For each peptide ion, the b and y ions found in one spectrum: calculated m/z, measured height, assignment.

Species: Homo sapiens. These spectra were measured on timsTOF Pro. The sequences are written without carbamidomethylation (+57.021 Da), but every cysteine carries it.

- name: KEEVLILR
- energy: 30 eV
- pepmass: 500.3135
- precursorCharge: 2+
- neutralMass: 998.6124
m/z | Int. | ion
288.203 | 518 | y2
401.287 | 560 | y3
486.256 | 443 | b4
514.371 | 518 | y4
599.340 | 439 | b5
613.440 | 999 | y5
712.424 | 341 | b6
742.482 | 308 | y6
871.525 | 808 | y7

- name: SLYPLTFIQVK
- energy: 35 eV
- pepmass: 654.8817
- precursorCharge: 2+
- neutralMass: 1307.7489
m/z | Int. | ion
246.181 | 496 | y2
364.187 | 176 | b3
374.240 | 172 | y3
487.324 | 212 | y4
634.392 | 230 | y5
735.440 | 563 | y6
848.524 | 343 | y7
945.577 | 999 | y8
1108.640 | 297 | y9

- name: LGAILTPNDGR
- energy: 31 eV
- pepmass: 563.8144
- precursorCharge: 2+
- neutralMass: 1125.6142
m/z | Int. | ion
232.140 | 259 | y2
355.234 | 458 | b4
558.263 | 999 | y5
569.366 | 126 | b6
659.311 | 388 | y6
772.395 | 594 | y7
885.479 | 222 | y8
1013.537 | 176 | y10

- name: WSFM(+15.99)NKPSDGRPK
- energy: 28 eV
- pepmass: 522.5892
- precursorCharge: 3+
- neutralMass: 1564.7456
m/z | Int. | ion
378.704 | 999 | y7^2
454.210 | 701 | b7^2
457.288 | 473 | y4
568.222 | 489 | b4
572.315 | 441 | y5
573.290 | 569 | y10^2
646.824 | 547 | y11^2
659.347 | 584 | y6
682.265 | 473 | b5
690.340 | 345 | y12^2
710.327 | 175 | b12^2
756.400 | 935 | y7
884.495 | 271 | y8
907.413 | 478 | b7
998.538 | 112 | y9

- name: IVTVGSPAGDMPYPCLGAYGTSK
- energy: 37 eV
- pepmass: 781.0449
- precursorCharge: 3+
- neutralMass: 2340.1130
m/z | Int. | ion
335.193 | 808 | y3
527.255 | 878 | y10^2
555.277 | 878 | y5
557.329 | 556 | b6
657.313 | 982 | y12^2
722.834 | 912 | y13^2
796.420 | 478 | y8
897.468 | 626 | b10
1028.508 | 999 | b11
1053.503 | 982 | y10
1216.567 | 678 | y11
1288.624 | 539 | b13
1313.620 | 469 | y12

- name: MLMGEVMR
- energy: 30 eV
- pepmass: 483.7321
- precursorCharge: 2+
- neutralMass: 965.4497
m/z | Int. | ion
245.132 | 290 | b2
405.228 | 370 | y3
591.292 | 808 | y5
722.332 | 999 | y6
835.416 | 359 | y7

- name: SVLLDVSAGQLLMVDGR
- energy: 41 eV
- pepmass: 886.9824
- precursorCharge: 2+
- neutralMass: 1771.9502
m/z | Int. | ion
232.140 | 860 | y2
300.192 | 620 | b3
413.276 | 496 | b4
446.236 | 642 | y4
528.303 | 787 | b5
577.276 | 430 | y5
627.371 | 569 | b6
690.360 | 999 | y6
714.403 | 532 | b7
785.440 | 460 | b8
803.444 | 751 | y7
931.503 | 66 | y8
970.520 | 839 | b10
988.524 | 613 | y9
1059.562 | 503 | y10
1083.604 | 408 | b11
1146.594 | 817 | y11
1245.662 | 262 | y12
1360.689 | 532 | y13

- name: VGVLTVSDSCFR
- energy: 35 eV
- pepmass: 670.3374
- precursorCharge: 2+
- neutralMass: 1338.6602
m/z | Int. | ion
256.166 | 344 | b3
482.218 | 536 | y3
684.277 | 463 | y5
771.309 | 457 | y6
771.425 | 344 | b8
858.457 | 384 | b9
870.377 | 529 | y7
971.425 | 999 | y8
1084.509 | 185 | y9
1240.599 | 562 | y11